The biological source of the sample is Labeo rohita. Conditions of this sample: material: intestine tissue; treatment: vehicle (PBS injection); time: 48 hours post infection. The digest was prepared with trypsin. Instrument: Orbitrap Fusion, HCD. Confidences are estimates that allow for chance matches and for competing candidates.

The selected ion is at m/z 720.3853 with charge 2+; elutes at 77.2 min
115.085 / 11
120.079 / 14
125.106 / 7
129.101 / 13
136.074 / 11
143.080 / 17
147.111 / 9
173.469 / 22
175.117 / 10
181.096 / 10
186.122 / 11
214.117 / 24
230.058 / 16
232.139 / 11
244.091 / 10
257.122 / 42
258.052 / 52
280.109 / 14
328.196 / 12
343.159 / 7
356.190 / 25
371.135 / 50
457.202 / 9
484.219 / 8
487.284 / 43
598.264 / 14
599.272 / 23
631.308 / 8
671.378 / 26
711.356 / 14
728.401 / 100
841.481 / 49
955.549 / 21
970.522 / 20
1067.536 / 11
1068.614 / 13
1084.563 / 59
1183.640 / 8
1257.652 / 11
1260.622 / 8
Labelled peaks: 175.117 is y1+, 232.139 is y2+, 671.378 is y6+, 728.401 is y7+, 841.481 is y8+, 970.522 is y9+, 1084.563 is y10+, 1183.640 is y11+, 143.080 is b1+, 257.122 is b2+, 356.190 is b3+, 599.272 is b5+, 1067.536 is y10-NH3+, 115.085 is a1+, 328.196 is a3+, 186.122 is int(NV-CO), 214.117 is int(NV), 244.091 is int(NE), 343.159 is int(VNE), 457.202 is int(NVNE)
Candidates, best first: {"[Carbamyl]-VNVNEIGPQTLGR": "fairly high, 90%"}
Modified residues: carbamylation on the N-terminus
Share of listed intensity explained: 58%
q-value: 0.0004
Protein's organism: Labeo rohita
Precursor neutral mass: 1438.756 Da
Residues the ladder does not order: P8-L11